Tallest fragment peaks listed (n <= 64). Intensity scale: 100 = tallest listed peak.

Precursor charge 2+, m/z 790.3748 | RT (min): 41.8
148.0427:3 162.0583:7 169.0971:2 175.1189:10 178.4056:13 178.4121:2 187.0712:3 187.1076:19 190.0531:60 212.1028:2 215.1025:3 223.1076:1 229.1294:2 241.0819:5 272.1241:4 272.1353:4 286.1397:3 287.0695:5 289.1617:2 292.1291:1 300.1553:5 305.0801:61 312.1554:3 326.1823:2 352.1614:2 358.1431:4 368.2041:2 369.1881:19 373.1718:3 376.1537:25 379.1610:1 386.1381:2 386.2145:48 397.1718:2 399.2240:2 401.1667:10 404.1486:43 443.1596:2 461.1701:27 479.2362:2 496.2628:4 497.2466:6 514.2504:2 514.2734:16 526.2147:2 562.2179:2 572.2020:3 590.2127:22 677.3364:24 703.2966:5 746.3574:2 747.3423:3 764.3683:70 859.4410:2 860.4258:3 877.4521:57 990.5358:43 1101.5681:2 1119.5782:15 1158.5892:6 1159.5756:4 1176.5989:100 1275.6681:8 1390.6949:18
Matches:
1. [Acetyl]-M[Oxidation]DVGELLSYQPNR | almost certain, 99%
Modifications: acetylation on the N-terminus and oxidation on M1 | Molecular formula: C67H106N18O24S | Mass error: +0.2 ppm | Matched intensity: 95% | Cleavages seen: 12 of 12 | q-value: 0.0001 | From protein: Beta-catenin-like protein 1 (CTNNBL1, Q8WYA6) | Position in protein: 1-13 | Organism: Homo sapiens | Order not shown by the fragments: none
Peak assignments:
148.0427 3 n/a
162.0583 7 a1
169.0971 2 n/a
175.1189 10 y1
178.4056 13 n/a
178.4121 2 n/a
187.0712 3 int GE
187.1076 19 int DV-CO
190.0531 60 b1
212.1028 2 int PN
215.1025 3 int DV
223.1076 1 n/a
229.1294 2 n/a
241.0819 5 b2-CH4SO
272.1241 4 int DVG
272.1353 4 y2-NH3
286.1397 3 int VGE
287.0695 5 b2-H2O
289.1617 2 y2
292.1291 1 int YQ
300.1553 5 int GEL
305.0801 61 b2
312.1554 3 n/a
326.1823 2 n/a
352.1614 2 n/a
358.1431 4 n/a
368.2041 2 y3-H2O
369.1881 19 y3-NH3
373.1718 3 n/a
376.1537 25 a3
379.1610 1 int SYQ
386.1381 2 b3-H2O
386.2145 48 y3
397.1718 2 b4-CH4SO
399.2240 2 int VGEL
401.1667 10 int DVGE
404.1486 43 b3
443.1596 2 b4-H2O
461.1701 27 b4
479.2362 2 n/a
496.2628 4 y4-H2O
497.2466 6 y4-NH3
514.2504 2 n/a
514.2734 16 y4
526.2147 2 b5-CH4SO
562.2179 2 a5
572.2020 3 b5-H2O
590.2127 22 b5
677.3364 24 y5
703.2966 5 b6
746.3574 2 y6-H2O
747.3423 3 y6-NH3
764.3683 70 y6
859.4410 2 y7-H2O
860.4258 3 y7-NH3
877.4521 57 y7
990.5358 43 y8
1101.5681 2 y9-H2O
1119.5782 15 y9
1158.5892 6 y10-H2O
1159.5756 4 y10-NH3
1176.5989 100 y10
1275.6681 8 y11
1390.6949 18 y12

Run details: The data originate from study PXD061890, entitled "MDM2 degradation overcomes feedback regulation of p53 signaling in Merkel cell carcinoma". The sample was obtained from Homo sapiens. Proteolysis: trypsin. Which instrument and fragmentation? Orbitrap Fusion Lumos and HCD.